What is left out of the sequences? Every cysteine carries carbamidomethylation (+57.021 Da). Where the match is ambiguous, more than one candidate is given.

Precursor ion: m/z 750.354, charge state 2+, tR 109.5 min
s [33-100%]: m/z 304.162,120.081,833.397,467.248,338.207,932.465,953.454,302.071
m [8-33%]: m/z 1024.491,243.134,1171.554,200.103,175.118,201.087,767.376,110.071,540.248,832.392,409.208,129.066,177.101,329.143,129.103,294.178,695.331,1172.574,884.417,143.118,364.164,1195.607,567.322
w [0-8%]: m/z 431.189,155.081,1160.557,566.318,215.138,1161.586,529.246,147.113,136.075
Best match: GAAEFAWNIMDFK [99%]
Molecular formula: C70H98N16O19S | Calculated mass: 1498.6915 Da | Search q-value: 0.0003 | Protein match: Outer envelope pore protein 21B, chloroplastic (OEP21B, Q9FPG2) | Position in protein: 112-124 | Neutral mass: 1498.693 Da | Order not fixed by the main ion series: G1-A2, N8-I9
What each peak is:
120.081 → imm(F)
953.454 → y7
1024.491 → y8
1171.554 → y9
200.103 → b3
767.376 → y6
540.248 → y4
409.208 → y3
129.066 → b2
329.143 → b4
129.103 → y1-H2O
294.178 → y2
147.113 → y1

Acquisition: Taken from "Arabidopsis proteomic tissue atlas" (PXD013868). Organism: Arabidopsis thaliana. Conditions of this sample: strain: Columbia-0; genotype: wild type. The proteins underwent trypsin digestion. Mass spectrometer Q Exactive HF, fragmentation HCD.